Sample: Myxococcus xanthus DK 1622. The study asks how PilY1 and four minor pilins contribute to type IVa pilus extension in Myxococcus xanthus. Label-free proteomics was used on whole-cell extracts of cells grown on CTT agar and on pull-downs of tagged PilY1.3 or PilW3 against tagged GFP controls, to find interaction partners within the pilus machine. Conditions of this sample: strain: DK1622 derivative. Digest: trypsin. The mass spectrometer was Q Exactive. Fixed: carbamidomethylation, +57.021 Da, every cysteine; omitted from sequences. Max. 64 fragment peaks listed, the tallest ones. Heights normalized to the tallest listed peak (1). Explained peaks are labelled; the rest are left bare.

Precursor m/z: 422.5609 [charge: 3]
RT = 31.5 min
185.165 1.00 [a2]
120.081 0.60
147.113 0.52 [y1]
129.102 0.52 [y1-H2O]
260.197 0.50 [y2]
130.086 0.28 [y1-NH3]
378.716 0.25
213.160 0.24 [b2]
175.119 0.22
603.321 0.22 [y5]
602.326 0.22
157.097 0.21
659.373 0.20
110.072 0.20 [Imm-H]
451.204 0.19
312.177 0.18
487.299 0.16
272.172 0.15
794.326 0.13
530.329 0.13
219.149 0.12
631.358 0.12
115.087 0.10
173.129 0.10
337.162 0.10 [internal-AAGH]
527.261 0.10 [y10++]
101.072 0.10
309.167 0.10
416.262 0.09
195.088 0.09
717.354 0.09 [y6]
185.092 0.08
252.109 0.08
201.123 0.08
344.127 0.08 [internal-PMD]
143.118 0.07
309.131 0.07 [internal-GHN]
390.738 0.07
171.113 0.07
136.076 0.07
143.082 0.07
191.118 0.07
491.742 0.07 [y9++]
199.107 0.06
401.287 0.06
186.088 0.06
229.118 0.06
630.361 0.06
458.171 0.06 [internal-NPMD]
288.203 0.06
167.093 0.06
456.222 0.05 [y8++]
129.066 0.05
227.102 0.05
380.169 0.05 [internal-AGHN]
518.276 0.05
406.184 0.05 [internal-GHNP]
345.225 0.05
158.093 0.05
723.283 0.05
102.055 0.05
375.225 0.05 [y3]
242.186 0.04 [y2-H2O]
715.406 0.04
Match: LVAAGHNPMDIK
Confidence: high, 99%
Molecular formula: C55H92N16O16S
Calculated monoisotopic mass: 1264.6598 Da
Bonds covered: 8 of 11
Species: Myxococcus xanthus
Residues the ladder does not order: L1-V2, G5-H6, P8-M9